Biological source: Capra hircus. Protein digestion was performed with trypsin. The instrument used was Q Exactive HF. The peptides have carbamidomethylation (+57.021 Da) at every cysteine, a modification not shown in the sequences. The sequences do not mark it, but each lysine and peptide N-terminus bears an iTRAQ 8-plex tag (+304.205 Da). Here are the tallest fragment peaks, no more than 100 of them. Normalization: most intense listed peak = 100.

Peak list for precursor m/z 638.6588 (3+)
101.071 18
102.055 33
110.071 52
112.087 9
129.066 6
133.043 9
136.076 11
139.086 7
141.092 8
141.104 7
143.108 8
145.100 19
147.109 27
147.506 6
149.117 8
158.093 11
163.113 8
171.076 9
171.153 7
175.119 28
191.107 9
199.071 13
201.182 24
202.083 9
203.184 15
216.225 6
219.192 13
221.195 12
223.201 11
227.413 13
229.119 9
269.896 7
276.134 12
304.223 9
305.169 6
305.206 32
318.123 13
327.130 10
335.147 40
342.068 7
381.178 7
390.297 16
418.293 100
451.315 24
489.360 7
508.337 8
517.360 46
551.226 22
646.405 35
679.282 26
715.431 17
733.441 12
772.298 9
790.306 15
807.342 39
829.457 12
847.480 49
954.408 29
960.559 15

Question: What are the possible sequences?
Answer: IVESNLFQQSECR
Conf.: very high, 99%

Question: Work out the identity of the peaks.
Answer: 101.07: immonium Q; 102.06: immonium E; 112.09: immonium R-NH3; 133.04: immonium C(cam); 158.09: y(1)-NH3; 175.12: y(1); 202.08: int(SN); 229.12: int(VE); 276.13: int(FQ); 318.12: y(2)-NH3; 335.15: y(2); 390.30: a(1); 418.29: b(1); 517.36: b(2); 551.23: y(4); 646.41: b(3); 679.28: y(5); 715.43: b(4)-H2O; 733.44: b(4); 790.31: y(6)-NH3; 807.34: y(6); 829.46: b(5)-H2O; 847.48: b(5); 954.41: y(7); 960.56: b(6)

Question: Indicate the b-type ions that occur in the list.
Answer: b1, b2, b3, b4, b5 and b6.

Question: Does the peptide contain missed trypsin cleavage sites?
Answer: Count: 0.

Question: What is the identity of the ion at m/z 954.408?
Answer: m/z 954.408 is labelled y(7), which refers to the last 7 residues (FQQSECR), charge 1+.